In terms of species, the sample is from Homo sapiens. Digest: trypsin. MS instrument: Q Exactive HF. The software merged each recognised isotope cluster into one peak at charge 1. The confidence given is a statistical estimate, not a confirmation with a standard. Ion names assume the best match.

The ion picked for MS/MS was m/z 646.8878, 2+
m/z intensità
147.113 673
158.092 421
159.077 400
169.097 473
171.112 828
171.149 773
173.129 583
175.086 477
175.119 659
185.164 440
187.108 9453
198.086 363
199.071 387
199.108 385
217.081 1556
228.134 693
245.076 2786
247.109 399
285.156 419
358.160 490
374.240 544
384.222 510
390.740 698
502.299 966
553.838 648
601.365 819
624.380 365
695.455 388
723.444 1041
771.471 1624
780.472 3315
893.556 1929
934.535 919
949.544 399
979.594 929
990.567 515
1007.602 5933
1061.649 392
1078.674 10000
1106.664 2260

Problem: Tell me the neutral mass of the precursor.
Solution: Take the m/z, subtract 1.00728, multiply what remains by 2, and you get 1291.761 Da.

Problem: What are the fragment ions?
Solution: 187.11 y2, 624.38 b6, 723.44 b7, 780.47 b8, 390.74 b8^2+, 893.56 b9, 1007.60 b10, 1106.66 b11, 553.84 b11^2+, 169.10 y2-H2O, 990.57 b10-NH3, 695.46 a7, 1078.67 a11, 159.08 int(AS), 171.11 int(VA), 228.13 int(LN), 285.16 int(GLN), 384.22 int(VGLN)

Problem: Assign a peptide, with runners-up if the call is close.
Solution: RPLVASVGLNVPA
P(correct): 0.99
Competing matches: none in contention